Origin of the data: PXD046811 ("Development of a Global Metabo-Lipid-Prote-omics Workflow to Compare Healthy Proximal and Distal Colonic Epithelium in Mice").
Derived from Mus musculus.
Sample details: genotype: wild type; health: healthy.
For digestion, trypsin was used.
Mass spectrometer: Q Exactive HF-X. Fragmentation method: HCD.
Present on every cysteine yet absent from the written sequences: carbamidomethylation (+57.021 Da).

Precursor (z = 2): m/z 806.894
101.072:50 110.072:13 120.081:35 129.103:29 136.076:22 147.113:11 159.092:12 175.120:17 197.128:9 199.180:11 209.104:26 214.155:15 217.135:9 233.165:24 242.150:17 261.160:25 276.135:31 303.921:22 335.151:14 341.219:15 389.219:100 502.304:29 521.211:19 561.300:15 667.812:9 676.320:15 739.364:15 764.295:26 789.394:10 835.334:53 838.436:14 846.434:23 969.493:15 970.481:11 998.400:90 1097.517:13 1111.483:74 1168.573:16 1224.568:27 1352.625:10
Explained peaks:
175.120 → y1
335.151 → y2
521.211 → y4
764.295 → y6
835.334 → y7
998.400 → y8
1111.483 → y9
1224.568 → y10
1352.625 → y11
261.160 → b2
389.219 → b3
502.304 → b4
667.812 → y11-H2O 2+
233.165 → a2
214.155 → QI-CO internal
242.150 → QI internal
276.135 → FQ internal
101.072 → immonium Q
120.081 → immonium F
136.076 → immonium Y
Candidate: IFQILYANEGECR [almost certain, 99%]
Formula: C71H109N19O22S | Theoretical neutral mass: 1611.7715 Da | Bonds covered: 9 of 12 | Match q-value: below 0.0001 | Neutral mass: 1611.773 Da